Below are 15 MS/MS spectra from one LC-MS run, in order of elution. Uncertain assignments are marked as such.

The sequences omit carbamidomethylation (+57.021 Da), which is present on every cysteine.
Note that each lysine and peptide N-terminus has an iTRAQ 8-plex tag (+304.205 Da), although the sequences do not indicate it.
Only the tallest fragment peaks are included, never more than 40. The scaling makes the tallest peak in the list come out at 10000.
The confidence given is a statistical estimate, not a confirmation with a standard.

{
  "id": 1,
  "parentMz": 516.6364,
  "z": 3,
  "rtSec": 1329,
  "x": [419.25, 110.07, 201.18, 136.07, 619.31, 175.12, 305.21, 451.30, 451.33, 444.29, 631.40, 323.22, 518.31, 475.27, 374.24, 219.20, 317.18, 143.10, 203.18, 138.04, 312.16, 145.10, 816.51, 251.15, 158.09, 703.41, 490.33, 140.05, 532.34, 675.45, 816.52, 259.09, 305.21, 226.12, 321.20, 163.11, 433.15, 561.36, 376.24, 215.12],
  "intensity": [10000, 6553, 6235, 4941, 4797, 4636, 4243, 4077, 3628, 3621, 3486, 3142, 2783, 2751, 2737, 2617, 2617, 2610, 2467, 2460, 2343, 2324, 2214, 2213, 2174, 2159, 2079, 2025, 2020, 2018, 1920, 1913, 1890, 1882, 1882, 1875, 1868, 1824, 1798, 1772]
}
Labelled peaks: 175.12 is y1 +R, 619.31 is y5, 816.52 is b4, 158.09 is y1-NH3, 675.45 is a3
Candidates, best first:
#1 RLELLSEVER (prob. 0.90)
Neutral mass: 1546.887 Da

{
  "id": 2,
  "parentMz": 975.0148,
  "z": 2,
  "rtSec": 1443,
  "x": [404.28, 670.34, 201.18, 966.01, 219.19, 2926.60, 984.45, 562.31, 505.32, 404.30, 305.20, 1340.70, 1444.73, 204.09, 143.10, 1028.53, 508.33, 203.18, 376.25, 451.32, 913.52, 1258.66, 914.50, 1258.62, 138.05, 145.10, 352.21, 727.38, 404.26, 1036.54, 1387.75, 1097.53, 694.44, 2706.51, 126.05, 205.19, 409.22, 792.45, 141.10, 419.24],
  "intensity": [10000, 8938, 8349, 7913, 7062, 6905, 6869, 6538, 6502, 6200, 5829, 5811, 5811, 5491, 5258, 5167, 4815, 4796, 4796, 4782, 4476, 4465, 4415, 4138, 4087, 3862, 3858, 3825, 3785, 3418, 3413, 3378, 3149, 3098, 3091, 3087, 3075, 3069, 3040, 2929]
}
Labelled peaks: 451.32 is y1 +K, 1387.75 is y9, 376.25 is b1 +A, 562.31 is b3 +AD, 984.45 is b6 +CFD, 1097.53 is b7 +L, 966.01 is p-H2O²⁺
Candidates, best first:
#1 AADCFDLSNSLK (prob. 0.90)
Neutral mass: 1948.015 Da

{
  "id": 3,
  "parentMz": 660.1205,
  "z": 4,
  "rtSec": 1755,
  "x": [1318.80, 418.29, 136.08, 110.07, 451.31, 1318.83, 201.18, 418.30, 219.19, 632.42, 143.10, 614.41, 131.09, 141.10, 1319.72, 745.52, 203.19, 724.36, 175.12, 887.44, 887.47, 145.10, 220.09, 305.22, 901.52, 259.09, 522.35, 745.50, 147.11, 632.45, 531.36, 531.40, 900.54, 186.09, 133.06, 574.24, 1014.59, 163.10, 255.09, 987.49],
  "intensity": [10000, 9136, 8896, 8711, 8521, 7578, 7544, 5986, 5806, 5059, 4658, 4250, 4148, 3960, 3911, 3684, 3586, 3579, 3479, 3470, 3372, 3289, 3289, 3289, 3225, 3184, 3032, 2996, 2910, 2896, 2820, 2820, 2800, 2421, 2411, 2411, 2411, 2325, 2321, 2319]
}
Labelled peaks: 175.12 is y1 +R, 418.30 is b1 +I, 632.42 is b3 +TL, 900.54 is b10²⁺, 614.41 is b3-H2O, 110.07 is H immonium, 136.08 is Y immonium
Candidates, best first:
#1 ITLHLKEDQLEYLEER (prob. 0.90)
Neutral mass: 2636.453 Da

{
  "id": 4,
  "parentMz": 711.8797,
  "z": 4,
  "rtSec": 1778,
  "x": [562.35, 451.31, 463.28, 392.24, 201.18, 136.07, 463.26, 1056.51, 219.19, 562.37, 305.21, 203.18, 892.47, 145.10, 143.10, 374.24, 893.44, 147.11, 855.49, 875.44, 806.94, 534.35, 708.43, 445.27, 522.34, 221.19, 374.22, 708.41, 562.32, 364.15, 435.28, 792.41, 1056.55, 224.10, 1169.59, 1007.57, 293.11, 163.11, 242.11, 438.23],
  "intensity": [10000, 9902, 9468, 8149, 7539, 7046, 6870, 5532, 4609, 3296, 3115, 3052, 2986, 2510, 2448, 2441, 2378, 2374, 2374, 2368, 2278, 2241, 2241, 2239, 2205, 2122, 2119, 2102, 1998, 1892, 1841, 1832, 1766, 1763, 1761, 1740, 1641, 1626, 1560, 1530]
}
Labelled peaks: 451.31 is y1 +K, 1007.57 is y6, 806.94 is y11²⁺, 392.24 is b1 +S, 463.28 is b2 +A, 562.35 is b3 +V, 445.27 is b2-H2O, 435.28 is a2, 534.35 is a3, 136.07 is Y immonium, 305.21 is tag ion
Candidates, best first:
#1 SAVPSGASTGIYEALELRDGDK (prob. 0.90)
Neutral mass: 2843.490 Da

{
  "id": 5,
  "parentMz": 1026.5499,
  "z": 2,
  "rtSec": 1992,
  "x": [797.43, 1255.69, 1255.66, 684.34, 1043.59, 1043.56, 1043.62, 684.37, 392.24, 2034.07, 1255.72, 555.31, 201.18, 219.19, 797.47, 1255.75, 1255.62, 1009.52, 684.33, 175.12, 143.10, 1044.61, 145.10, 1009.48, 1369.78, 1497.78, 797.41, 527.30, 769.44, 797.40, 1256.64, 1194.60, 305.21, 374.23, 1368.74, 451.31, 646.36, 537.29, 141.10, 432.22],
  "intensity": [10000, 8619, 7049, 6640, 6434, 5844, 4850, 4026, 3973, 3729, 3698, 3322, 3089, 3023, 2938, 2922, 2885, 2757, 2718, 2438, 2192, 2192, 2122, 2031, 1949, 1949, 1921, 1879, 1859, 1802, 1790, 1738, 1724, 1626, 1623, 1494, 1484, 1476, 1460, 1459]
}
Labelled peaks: 175.12 is y1 +R, 432.22 is y4 +GAE, 646.36 is y6 +TI, 1043.59 is y10, 1255.66 is y12 +PD, 1368.74 is y13 +L, 1497.78 is y14 +E, 392.24 is b1 +S, 555.31 is b2 +Y, 684.34 is b3 +E, 797.43 is b4 +L, 1009.52 is b6 +PD, 1194.60 is b8 +GQ, 527.30 is y5-H2O, 537.29 is b2-H2O, 769.44 is a4
Candidates, best first:
#1 SYELPDGQVITIGAER (prob. 0.99)
Neutral mass: 2051.085 Da

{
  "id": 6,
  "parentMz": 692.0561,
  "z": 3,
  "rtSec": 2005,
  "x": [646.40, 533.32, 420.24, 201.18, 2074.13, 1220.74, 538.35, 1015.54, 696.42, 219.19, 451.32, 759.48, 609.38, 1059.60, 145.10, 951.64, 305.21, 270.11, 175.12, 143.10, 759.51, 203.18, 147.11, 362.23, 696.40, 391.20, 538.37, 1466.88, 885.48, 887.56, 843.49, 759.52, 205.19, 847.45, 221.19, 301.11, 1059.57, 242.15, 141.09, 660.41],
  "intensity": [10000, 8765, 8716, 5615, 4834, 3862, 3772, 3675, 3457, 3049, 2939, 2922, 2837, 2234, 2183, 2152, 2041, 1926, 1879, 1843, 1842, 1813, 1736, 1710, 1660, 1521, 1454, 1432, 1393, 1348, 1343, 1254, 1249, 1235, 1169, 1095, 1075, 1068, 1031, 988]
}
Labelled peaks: 175.12 is y1 +R, 391.20 is y3 +SE, 847.45 is y7, 1059.60 is y9 +VL, 362.23 is b1 +G, 843.49 is b5, 1015.54 is b7 +GD, 2074.13 is p, 305.21 is tag ion
Candidates, best first:
#1 GPVREGDVLTLLESER (prob. 0.90)
Neutral mass: 2073.146 Da

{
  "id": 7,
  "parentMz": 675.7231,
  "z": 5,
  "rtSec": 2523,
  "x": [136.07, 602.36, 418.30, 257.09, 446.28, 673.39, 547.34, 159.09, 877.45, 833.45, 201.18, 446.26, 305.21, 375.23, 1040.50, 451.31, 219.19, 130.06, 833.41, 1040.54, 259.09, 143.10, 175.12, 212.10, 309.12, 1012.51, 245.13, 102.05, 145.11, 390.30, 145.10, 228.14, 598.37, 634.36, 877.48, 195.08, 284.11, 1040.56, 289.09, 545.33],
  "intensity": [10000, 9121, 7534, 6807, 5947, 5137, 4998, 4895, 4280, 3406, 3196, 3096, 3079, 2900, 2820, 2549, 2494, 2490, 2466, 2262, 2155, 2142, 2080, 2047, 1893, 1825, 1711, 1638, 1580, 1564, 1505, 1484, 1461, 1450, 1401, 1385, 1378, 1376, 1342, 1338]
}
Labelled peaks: 175.12 is y1 +R, 375.23 is y3 +LS, 446.28 is y4 +A, 545.33 is y5 +V, 602.36 is y6 +G, 673.39 is y7 +A, 833.41 is y8 +C, 418.30 is b1 +I, 547.34 is b2 +E, 634.36 is b3 +S, 877.45 is b6 +EGG, 1040.50 is b7 +Y, 245.13 is y2-NH3, 390.30 is a1, 212.10 is int(NP), 289.09 is int(CAG), 102.05 is E immonium, 136.07 is Y immonium, 159.09 is W immonium, 305.21 is tag ion
Candidates, best first:
#1 IESEGGYIETWNPNNQEFECAGVALSR (prob. 0.45)
#2 LESEGGYIETWNPNNQEFECAGVALSR (prob. 0.45)
Neutral mass: 3373.579 Da

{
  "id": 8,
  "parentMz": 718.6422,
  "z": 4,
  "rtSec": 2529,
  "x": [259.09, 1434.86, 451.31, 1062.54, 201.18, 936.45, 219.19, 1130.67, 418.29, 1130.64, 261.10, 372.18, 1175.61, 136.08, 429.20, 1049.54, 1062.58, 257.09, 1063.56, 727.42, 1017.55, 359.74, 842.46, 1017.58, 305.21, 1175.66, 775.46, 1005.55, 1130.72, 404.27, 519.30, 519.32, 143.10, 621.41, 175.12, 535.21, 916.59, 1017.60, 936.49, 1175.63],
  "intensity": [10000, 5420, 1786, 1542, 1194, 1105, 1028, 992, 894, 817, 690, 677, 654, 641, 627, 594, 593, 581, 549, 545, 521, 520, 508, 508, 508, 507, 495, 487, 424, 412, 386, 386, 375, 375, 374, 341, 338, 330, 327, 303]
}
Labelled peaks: 451.31 is y1 +K, 621.41 is y3 +GL, 359.74 is y4²⁺ +P, 916.59 is y6 +PT, 404.27 is b1 +V, 519.30 is b2 +D, 936.45 is b6, 1049.54 is b7 +L
Candidates, best first:
#1 VDTDSNLFTTITVDEPTPGLK (prob. 0.90)
Neutral mass: 2870.540 Da

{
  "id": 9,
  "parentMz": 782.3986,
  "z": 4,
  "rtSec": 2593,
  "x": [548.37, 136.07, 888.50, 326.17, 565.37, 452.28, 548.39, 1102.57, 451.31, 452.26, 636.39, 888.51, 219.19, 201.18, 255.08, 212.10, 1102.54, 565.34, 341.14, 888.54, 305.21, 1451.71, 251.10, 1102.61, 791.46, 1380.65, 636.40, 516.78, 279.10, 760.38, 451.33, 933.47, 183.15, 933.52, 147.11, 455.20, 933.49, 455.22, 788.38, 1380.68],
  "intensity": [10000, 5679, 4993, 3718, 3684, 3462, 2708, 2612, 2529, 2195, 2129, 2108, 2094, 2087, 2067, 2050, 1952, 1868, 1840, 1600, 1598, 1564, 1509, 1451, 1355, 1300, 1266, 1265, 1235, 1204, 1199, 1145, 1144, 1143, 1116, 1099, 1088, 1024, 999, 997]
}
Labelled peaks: 451.31 is y1 +K, 548.37 is y2 +P, 791.46 is y4 +NE, 888.51 is y5 +P, 452.28 is b1 +F, 565.37 is b2 +I, 636.40 is b3 +A, 1102.57 is b7, 1380.65 is b9 +YD, 1451.71 is b10 +A, 251.10 is int(SY), 279.10 is int(YD), 326.17 is int(PLD), 136.07 is Y immonium, 305.21 is tag ion
Candidates, best first:
#1 FIATSYDYDAPLDEYGLPNEPK (prob. 0.90)
Neutral mass: 3125.565 Da

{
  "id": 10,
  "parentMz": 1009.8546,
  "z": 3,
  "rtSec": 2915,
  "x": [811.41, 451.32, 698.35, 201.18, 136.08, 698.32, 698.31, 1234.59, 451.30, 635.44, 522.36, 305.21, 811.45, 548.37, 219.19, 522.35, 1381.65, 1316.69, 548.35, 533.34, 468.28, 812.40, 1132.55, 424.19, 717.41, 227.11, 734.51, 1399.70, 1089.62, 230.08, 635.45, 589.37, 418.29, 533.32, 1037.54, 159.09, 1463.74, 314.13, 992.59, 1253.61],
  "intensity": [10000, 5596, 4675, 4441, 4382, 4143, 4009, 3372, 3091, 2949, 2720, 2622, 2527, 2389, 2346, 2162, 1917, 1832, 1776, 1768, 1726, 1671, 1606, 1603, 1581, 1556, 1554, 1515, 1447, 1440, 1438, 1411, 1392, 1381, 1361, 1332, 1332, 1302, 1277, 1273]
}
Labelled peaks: 451.32 is y1 +K, 522.36 is y2 +A, 635.44 is y3 +I, 734.51 is y4 +V, 992.59 is y6 +EE, 468.28 is b1 +Y, 698.32 is b3 +DD, 811.41 is b4 +L, 1234.59 is b8-H2O, 1381.65 is b9-H2O, 136.08 is Y immonium, 305.21 is tag ion
Candidates, best first:
#1 YDDLPEQSFYM[+15.9949]VGGIEEVIAK (prob. 0.90)
Neutral mass: 3026.542 Da

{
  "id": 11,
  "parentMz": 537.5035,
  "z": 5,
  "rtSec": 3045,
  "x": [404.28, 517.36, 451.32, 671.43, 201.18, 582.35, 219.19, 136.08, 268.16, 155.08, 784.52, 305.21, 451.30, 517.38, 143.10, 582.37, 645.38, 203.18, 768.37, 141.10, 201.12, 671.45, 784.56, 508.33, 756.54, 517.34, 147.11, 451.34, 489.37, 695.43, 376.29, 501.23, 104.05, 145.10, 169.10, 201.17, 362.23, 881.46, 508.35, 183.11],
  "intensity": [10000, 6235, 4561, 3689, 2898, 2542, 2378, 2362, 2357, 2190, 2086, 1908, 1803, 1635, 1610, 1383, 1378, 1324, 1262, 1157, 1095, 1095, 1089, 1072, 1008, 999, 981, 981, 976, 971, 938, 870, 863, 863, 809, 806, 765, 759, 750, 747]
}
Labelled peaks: 451.32 is y1 +K, 582.35 is y2 +M, 695.43 is y3 +L, 404.28 is b1 +V, 517.36 is b2 +L, 671.43 is b4 +PG, 784.52 is b5 +L, 376.29 is a1, 489.37 is a2, 155.08 is int(PG), 268.16 is int(LPG), 104.05 is M immonium
Candidates, best first:
#1 VLPGLLGGSADLASSNMTLMK (prob. 0.90)
Neutral mass: 2682.481 Da

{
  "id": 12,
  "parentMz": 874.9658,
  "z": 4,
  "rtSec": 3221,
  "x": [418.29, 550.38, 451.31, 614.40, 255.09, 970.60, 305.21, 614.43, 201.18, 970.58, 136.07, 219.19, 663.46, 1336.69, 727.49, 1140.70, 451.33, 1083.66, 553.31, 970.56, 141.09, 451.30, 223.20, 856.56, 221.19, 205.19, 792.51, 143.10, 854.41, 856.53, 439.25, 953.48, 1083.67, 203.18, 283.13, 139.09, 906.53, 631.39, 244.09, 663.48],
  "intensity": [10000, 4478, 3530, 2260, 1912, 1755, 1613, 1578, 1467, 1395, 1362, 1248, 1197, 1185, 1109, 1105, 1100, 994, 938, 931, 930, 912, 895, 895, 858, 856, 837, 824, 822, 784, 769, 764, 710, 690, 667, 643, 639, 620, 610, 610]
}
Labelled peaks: 451.31 is y1 +K, 550.38 is y2 +V, 663.46 is y3 +I, 792.51 is y4 +E, 906.53 is y5 +N, 1336.69 is y9, 418.29 is b1 +I, 614.40 is b3 +PV, 727.49 is b4 +I, 856.53 is b5 +E, 970.58 is b6 +N, 1083.67 is b7 +L, 1140.70 is b8 +G, 244.09 is int(EN), 439.25 is int(PVIE), 305.21 is tag ion
Candidates, best first:
#1 IPVIENLGATEDQFDTIDLSDNEIVK (prob. 0.90)
Neutral mass: 3495.834 Da

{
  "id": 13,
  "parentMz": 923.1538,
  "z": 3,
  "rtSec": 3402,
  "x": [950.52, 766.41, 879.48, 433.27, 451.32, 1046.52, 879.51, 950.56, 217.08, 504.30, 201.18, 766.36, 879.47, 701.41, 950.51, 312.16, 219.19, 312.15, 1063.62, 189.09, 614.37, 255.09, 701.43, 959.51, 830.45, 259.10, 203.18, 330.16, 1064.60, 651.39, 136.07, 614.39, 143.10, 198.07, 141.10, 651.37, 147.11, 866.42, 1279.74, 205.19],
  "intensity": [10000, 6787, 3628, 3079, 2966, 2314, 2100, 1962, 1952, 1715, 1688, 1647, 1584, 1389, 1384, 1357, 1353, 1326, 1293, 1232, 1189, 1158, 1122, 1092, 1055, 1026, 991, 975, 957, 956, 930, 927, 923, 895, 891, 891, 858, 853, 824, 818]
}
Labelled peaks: 451.32 is y1 +K, 614.39 is y2 +Y, 701.41 is y3 +S, 830.45 is y4 +E, 959.51 is y5 +E, 1046.52 is y6 +S, 433.27 is b1 +Q, 504.30 is b2 +A, 651.37 is b3 +F, 766.41 is b4 +D, 879.48 is b5 +L, 950.52 is b6 +A, 1063.62 is b7 +I, 217.08 is int(SE), 330.16 is int(ISE), 136.07 is Y immonium
Candidates, best first:
#1 QAFDLAISELDTLSEESYK (prob. 0.99)
Neutral mass: 2766.440 Da

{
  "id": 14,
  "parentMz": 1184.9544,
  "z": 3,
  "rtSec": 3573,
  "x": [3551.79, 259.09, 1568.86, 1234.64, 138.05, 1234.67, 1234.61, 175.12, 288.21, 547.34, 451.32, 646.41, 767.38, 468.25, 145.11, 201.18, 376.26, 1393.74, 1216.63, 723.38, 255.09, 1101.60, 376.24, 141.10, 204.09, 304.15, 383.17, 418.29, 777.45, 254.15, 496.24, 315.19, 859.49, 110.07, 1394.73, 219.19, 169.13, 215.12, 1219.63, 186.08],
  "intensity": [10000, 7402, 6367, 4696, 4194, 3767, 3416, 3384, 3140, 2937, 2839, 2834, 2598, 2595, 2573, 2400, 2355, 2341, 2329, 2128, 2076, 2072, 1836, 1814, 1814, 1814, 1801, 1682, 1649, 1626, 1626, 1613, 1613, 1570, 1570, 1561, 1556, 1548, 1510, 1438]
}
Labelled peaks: 175.12 is y1 +R, 288.21 is y2 +L, 859.49 is y7, 1101.60 is y9 +LE, 1216.63 is y10 +D, 1568.86 is y13 +PVR, 1393.74 is y24²⁺, 376.26 is b1 +A, 767.38 is b4 +FED, 110.07 is H immonium
Candidates, best first:
#1 AFEDPDIIHVDDVVDPVRDLEVITEELR (prob. 0.90)
Neutral mass: 3551.841 Da

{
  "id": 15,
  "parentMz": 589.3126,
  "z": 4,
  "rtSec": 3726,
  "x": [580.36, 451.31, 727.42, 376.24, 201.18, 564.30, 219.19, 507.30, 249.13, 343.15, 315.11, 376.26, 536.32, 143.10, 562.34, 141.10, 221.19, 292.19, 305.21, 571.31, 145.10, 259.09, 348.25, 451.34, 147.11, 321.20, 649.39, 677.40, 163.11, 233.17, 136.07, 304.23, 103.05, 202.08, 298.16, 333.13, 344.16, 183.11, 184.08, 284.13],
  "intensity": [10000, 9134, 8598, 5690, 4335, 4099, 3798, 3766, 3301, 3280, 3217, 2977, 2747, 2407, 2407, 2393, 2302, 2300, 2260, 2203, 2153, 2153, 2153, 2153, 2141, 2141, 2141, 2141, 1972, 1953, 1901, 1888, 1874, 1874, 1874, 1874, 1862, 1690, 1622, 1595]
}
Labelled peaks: 451.31 is y1 +K, 580.36 is y2 +E, 727.42 is y3 +F, 376.24 is b1 +A, 507.30 is b2 +M, 564.30 is b3 +G, 677.40 is b4 +I, 562.34 is y2-H2O, 348.25 is a1, 536.32 is a3, 649.39 is a4
Candidates, best first:
#1 AMGIM[+15.9949]NSFINDIFEK (prob. 0.90)
Neutral mass: 2353.221 Da

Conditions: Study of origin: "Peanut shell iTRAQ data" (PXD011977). Organism: Arachis hypogaea. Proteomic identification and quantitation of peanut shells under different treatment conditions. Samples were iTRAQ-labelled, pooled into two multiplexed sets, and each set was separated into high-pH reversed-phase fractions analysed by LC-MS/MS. Sample conditions: run type: fraction series; material: shell; extract: high-pH reversed-phase peptide fraction; itraq channels: mixed treatment conditions. For digestion, trypsin was used. The experiment used TripleTOF 5600 as its mass spectrometer.